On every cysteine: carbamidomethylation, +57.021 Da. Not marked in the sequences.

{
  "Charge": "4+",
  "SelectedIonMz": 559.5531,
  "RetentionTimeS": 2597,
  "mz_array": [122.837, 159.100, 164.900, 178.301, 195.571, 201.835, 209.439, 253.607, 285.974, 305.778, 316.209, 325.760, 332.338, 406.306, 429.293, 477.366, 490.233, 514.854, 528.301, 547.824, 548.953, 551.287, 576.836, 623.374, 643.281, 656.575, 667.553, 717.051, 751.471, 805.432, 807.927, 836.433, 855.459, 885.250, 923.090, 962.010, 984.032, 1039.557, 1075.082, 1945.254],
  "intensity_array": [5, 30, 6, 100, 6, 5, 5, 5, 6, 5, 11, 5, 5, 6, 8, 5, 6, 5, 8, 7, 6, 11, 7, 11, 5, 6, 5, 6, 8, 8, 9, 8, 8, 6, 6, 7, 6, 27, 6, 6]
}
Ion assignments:
m/z 159.100: z1 +R
m/z 528.301: z5
m/z 316.209: c3 +AAR
m/z 429.293: c4 +L
m/z 623.374: c6 +HG
m/z 751.471: c7 +K
m/z 547.824: c10(2+) +TLE
m/z 1039.557: c20(2+)
Peptide: AARLHGKTLEGQAQETAVAQR
Confidence: fairly high
PTMs: none | Formula: C93H159N33O31 | Error: -2.1 ppm | Backbone bonds with an ion: 7 of 20 | Protein: Protein AHNAK2 (AHNAK2, Q8IVF2) | Residues: 416-436 | Species: Homo sapiens | Measured neutral mass: 2234.183 Da | Order taken from the database: A1-R3, H5-G6, T8-E10, G11-T16, A17-Q20

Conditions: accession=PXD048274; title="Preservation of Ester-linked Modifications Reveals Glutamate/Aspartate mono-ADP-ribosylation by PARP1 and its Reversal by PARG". Sample species: Homo sapiens. The study develops sample preparation that preserves labile ester-linked modifications to detect aspartate/glutamate mono-ADP-ribosylation by PARP1 and its removal by PARG. These runs are mono-ADP-ribose peptide enrichments (AbD43647 antibody) from H2O2-treated HPF1 knockout U2OS cells, prepared as whole cell lysate or nuclear soluble fraction and acquired with HCD- or ETD-based methods. Sample details: strain: U2OS; material: cells; genotype: HPF1 knockout; treatment: hydrogen peroxide; dose: 2 mM; time: 10 min; extract: nuclear soluble fraction, mono-ADP-ribose peptide enrichment. The proteins underwent trypsin digestion. The fragmentation method was ETD, and the measurements were made on Orbitrap Fusion Lumos.